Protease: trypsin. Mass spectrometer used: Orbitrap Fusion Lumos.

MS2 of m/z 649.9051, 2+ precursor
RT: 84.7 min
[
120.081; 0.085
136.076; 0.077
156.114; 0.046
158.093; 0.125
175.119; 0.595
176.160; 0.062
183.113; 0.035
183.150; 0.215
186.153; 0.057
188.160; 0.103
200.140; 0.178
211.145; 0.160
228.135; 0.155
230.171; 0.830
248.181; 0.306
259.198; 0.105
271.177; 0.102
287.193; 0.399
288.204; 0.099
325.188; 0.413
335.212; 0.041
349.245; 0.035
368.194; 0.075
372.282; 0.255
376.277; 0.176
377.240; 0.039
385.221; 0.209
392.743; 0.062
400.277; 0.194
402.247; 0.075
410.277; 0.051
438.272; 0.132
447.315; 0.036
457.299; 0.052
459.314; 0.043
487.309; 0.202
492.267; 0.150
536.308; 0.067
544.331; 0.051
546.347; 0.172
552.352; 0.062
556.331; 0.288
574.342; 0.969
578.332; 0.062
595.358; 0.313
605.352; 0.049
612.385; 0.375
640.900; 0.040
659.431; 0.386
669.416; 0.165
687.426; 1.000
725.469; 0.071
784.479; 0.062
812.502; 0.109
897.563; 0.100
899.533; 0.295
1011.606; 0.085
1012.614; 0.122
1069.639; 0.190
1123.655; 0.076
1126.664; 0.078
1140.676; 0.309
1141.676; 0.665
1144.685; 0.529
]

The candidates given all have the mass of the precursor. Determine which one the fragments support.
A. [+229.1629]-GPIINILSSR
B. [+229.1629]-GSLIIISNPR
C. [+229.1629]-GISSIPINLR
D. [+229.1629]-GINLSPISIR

Answer: C
The matched b and y ions number 3 for A, 5 for B, 16 for C and 7 for D.

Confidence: 99%
Peak identities: {"158.093": "y1-NH3", "175.119": "y1", "183.150": "int(IP-CO)", "200.140": "int(IN-CO)", "211.145": "int(IP)", "228.135": "int(IN)", "230.171": "intact tag", "259.198": "a1", "271.177": "y2-NH3", "287.193": "b1", "288.204": "y2", "325.188": "int(PIN)", "372.282": "a2", "385.221": "y3-NH3", "400.277": "b2", "402.247": "y3", "438.272": "int(IPIN)", "459.314": "a3", "487.309": "b3", "546.347": "a4", "556.331": "b4-H2O", "574.342": "b4", "595.358": "y5-NH3", "612.385": "y5", "640.900": "precursor-H2O^2+", "659.431": "a5", "669.416": "b5-H2O", "687.426": "b5", "725.469": "y6", "784.479": "b6", "812.502": "y7", "897.563": "b7", "899.533": "y8", "1011.606": "b8", "1012.614": "y9"}